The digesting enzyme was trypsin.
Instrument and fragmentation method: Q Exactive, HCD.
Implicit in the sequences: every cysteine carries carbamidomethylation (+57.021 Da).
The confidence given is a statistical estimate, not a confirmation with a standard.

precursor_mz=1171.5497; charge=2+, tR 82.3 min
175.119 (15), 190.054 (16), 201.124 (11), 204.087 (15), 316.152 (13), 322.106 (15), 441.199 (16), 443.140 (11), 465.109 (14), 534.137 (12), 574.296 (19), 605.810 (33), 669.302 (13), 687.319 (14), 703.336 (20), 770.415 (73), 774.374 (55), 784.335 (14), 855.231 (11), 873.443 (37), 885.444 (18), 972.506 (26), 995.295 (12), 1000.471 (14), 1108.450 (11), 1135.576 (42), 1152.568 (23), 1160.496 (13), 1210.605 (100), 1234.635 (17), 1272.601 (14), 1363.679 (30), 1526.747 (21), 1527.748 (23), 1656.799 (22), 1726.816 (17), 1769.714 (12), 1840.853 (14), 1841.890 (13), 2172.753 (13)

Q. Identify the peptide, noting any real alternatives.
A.
  SLDWNAEYEVYVVAENQQGK 99%

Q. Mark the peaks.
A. y7 (774.374), y10 (1135.576), y8 (873.443), y12 (1363.679), y9 (972.506), y13 isotope (1527.748), y13 (1526.747), y6 (703.336), y5 (574.296), y11 (1234.635), y15 (1726.816), y16 (1840.853), b6 (687.319), b6-H2O (669.302), b3 (316.152), b2 (201.124), b9 (1108.450)

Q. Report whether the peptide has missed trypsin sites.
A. It has none.

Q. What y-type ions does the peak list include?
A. y5, y6, y7, y8, y9, y10, y11, y12, y13, y15 and y16.